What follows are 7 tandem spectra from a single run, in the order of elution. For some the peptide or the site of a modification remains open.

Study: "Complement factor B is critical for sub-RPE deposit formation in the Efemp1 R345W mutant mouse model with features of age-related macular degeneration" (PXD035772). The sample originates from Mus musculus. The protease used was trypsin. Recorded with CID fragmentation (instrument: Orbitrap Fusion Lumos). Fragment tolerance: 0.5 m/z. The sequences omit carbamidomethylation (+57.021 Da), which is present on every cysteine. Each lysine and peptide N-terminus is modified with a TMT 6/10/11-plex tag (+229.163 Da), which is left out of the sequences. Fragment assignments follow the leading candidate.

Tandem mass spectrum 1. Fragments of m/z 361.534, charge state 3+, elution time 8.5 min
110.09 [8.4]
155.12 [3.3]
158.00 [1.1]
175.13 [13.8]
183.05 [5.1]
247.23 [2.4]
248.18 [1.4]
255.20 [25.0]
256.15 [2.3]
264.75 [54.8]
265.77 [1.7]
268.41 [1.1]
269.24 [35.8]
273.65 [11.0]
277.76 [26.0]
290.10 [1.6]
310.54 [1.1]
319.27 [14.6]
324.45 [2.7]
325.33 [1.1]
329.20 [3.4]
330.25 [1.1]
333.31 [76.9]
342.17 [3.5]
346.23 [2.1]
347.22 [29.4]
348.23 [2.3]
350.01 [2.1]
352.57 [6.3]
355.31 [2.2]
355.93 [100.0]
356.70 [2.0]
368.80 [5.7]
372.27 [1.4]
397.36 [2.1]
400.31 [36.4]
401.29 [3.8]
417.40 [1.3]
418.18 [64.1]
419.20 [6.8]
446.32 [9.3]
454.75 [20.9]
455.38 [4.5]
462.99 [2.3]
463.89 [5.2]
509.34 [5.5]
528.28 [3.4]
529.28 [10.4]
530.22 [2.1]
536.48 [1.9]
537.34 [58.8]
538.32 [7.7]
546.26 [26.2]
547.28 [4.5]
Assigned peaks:
175.13	y1
347.22	y3
418.18	y4
546.26	y5
273.65	y5(2+)
342.17	y6(2+)
400.31	b2
537.34	b3
269.24	b3(2+)
333.31	b4(2+)
397.36	b6(2+)
454.75	b7(2+)
528.28	y5-H2O
529.28	y5-NH3
509.34	a3
355.93	p-H2O(3+)
110.09	imm H
401.29	b2+i
419.20	y4+i
530.22	y5-NH3+i
538.32	b3+i
547.28	y5+i
First choice: VAHQAGDR
Estimated probability: 0.99
Formula: C42[13C]4H76N15[15N]O14 | Theoretical neutral mass: 1081.5831 Da | Explained intensity: 73% | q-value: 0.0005 | From protein: Major vault protein (Mvp, Q9EQK5)

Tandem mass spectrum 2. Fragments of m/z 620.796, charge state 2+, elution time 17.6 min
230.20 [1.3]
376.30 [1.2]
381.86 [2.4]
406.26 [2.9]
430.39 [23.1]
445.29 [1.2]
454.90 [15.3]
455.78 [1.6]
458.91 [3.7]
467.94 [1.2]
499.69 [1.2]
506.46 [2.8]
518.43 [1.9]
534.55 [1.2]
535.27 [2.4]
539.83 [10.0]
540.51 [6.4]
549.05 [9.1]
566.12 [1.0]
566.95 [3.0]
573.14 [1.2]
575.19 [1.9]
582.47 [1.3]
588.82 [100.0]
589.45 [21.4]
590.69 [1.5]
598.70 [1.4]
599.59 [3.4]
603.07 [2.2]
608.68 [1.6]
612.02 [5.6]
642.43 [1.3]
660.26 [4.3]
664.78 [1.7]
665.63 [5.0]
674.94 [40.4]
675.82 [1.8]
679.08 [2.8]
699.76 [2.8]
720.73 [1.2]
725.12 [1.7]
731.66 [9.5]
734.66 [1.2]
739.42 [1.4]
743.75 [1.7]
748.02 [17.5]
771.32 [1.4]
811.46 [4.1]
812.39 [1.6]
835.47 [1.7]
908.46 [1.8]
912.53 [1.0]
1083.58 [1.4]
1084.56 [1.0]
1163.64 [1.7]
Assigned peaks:
406.26	y3
535.27	y4
811.46	y6
430.39	b2
612.02	p-H2O(2+)
812.39	y6+i
First choice: VTM[+15.9949]EEACR
Estimated probability: 0.90
Formula: C46[13C]4H86N13[15N]O18S2 | Theoretical neutral mass: 1239.5790 Da | Explained intensity: 12% | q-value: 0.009 | From protein: Choline-phosphate cytidylyltransferase A (Pcyt1a, P49586)

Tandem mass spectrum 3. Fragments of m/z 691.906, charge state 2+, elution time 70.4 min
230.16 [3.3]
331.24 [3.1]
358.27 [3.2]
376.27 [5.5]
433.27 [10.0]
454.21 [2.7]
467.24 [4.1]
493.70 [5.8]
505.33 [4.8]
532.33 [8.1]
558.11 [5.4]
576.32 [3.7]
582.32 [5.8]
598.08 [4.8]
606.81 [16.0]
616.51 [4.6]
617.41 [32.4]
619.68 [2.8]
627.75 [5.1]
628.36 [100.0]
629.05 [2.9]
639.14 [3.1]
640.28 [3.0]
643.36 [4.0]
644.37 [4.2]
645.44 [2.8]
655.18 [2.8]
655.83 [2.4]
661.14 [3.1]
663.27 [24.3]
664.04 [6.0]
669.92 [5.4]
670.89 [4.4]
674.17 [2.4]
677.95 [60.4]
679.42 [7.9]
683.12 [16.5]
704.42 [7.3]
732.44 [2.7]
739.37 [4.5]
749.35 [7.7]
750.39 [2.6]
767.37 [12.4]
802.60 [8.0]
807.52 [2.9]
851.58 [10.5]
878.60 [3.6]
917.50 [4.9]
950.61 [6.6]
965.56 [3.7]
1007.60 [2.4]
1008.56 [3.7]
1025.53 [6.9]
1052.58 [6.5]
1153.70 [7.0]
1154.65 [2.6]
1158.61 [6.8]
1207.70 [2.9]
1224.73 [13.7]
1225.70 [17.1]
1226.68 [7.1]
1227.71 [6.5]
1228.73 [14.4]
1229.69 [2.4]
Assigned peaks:
376.27	y1
433.27	y2
532.33	y3
679.42	y4
807.52	y5
878.60	y6
965.56	y7
1052.58	y8
331.24	b1
505.33	b3
576.32	b4
704.42	b5
851.58	b6
950.61	b7
1007.60	b8
358.27	y1-H2O
683.12	p-H2O(2+)
First choice: TSSAQFVGK
Estimated probability: 0.90
Formula: C56[13C]8H105N13[15N]2O18 | Theoretical neutral mass: 1381.7971 Da | Explained intensity: 19% | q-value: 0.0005 | From protein: Obscurin (Obscn, A2AAJ9)

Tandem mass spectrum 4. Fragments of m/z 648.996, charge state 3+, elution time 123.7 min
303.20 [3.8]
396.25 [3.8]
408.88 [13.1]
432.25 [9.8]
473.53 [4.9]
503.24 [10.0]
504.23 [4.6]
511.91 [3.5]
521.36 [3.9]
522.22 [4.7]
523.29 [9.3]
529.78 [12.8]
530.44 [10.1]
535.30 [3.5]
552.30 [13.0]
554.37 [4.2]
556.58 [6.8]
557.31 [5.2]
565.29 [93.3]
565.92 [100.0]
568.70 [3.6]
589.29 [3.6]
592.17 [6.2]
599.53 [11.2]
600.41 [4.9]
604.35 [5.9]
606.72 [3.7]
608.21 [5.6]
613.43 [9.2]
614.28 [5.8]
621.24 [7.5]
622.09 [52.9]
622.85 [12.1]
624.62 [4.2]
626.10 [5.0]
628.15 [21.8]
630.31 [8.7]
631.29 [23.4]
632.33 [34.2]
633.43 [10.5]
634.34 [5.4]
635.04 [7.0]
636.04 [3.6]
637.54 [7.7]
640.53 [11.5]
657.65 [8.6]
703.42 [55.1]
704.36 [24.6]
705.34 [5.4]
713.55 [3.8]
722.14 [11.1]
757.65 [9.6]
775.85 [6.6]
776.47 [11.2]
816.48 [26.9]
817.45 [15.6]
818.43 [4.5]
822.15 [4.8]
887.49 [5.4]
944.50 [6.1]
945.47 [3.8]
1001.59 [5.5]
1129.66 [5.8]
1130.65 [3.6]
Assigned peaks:
303.20	y2
432.25	y3
503.24	y4
632.33	y5
408.88	y7(2+)
887.49	y8
1001.59	y9
589.29	b3
944.50	b6
529.78	b7(2+)
657.65	b10(2+)
722.14	b11(2+)
757.65	b12(2+)
822.15	b13(2+)
565.29	y10(2+) or b8(2+)
622.09	y11(2+) or b9(2+)
703.42	y6 or b4
816.48	y7 or b5
504.23	y4+i
633.43	y5+i
945.47	b6+i
First choice: QCANLQNAIAEAEQR
Estimated probability: 0.99
Formula: C76[13C]4H134N25[15N]O28S | Theoretical neutral mass: 1943.9686 Da | Explained intensity: 47% | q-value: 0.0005 | From protein: Keratin, type II cytoskeletal 5 (Krt5, Q922U2)

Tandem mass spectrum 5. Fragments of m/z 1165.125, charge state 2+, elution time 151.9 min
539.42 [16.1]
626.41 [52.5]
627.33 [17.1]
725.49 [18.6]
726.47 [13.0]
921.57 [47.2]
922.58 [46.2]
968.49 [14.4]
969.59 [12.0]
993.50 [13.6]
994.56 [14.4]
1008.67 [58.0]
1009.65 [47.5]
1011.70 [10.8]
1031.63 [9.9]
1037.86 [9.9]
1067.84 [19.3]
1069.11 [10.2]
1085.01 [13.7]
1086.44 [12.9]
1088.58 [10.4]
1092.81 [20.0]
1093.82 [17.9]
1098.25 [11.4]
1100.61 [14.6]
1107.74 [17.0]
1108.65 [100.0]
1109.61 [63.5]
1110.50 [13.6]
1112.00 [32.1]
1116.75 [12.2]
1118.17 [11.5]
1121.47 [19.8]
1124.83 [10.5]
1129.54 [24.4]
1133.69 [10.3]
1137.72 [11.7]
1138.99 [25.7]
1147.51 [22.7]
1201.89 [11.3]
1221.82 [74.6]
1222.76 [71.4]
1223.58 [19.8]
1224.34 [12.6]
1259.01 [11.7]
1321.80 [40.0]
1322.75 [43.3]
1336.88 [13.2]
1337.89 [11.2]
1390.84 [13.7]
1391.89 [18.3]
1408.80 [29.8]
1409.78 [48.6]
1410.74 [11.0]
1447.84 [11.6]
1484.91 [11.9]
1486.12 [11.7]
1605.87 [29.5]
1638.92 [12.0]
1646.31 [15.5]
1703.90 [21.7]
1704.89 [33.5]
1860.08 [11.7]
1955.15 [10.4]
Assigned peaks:
539.42	y2
626.41	y3
725.49	y4
921.57	y6
1008.67	y7
1107.74	y8
1221.82	y9
1336.88	y10
993.50	b7
1108.65	b8
1321.80	b10
1408.80	b11
1703.90	b14
1390.84	b11-H2O
627.33	y3+i
1009.65	y7+i
1109.61	b8+i
1337.89	y10+i
First choice: IQSSNSFDNVSPVVSYK
Estimated probability: 0.99
Formula: C98[13C]8H167N23[15N]2O33 | Theoretical neutral mass: 2328.2367 Da | Explained intensity: 43% | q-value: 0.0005 | From protein: Integrin alpha-V (Itgav, P43406)

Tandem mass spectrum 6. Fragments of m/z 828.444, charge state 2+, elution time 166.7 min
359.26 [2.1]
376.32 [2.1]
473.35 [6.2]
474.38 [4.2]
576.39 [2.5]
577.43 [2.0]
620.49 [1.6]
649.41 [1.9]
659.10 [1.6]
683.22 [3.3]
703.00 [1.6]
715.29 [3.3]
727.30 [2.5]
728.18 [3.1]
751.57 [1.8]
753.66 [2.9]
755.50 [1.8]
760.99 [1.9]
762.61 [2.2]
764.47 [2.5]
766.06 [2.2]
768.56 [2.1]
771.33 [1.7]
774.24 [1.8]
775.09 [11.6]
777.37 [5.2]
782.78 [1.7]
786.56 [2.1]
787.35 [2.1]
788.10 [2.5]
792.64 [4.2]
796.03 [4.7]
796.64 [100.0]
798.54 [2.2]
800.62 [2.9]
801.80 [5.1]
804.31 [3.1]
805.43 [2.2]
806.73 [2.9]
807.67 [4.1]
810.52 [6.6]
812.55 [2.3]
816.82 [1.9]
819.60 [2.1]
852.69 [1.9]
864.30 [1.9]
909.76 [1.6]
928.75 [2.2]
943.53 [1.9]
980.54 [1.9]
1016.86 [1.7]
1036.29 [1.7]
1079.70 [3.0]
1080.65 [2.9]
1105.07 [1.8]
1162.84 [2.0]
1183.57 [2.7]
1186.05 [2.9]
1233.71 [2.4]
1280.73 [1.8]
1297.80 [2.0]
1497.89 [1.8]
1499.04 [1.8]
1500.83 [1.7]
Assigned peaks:
762.61	y7
1079.70	y10
819.60	p-H2O(2+)
First choice: EAM[+15.9949]VAFFNAAIAR
Estimated probability: 0.65

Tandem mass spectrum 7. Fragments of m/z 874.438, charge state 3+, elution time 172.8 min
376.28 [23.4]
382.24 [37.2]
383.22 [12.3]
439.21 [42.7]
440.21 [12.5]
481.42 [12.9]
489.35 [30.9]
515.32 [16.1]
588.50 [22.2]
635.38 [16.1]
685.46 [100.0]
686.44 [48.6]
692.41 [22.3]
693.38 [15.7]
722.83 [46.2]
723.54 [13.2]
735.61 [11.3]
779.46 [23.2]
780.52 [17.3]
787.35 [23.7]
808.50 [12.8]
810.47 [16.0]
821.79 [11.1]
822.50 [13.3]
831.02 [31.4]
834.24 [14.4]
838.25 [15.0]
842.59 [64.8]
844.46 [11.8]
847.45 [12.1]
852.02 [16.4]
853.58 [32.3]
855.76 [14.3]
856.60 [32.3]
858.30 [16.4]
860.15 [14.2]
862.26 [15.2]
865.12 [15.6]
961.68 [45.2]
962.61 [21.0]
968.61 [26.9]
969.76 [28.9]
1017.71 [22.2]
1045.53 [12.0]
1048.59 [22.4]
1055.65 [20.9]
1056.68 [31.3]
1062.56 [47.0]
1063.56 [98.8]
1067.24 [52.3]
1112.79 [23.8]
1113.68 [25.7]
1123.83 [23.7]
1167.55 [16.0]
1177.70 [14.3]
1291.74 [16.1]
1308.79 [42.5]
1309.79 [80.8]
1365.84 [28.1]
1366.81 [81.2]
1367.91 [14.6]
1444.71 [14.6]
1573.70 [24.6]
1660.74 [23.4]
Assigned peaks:
376.28	y1
489.35	y2
588.50	y3
735.61	y4
961.68	y6
481.42	y6(2+)
1048.59	y7
1177.70	y8
515.32	b3
822.50	b6
1167.55	b9
1444.71	b11
722.83	b11(2+)
1573.70	b12
787.35	b12(2+)
1660.74	b13
831.02	b13(2+)
1017.71	b16(2+)
1067.24	b17(2+)
1123.83	b18(2+)
847.45	y5-NH3
382.24	b2-H2O
383.22	b2-H2O+i
962.61	y6+i
First choice: AVDSGYDTENYESPEFVLK
Estimated probability: 0.99
Formula: C112[13C]8H179N23[15N]2O40 | Theoretical neutral mass: 2620.2950 Da | Explained intensity: 32% | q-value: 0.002 | From protein: Serine/threonine-protein kinase LMTK1 (Aatk, Q80YE4)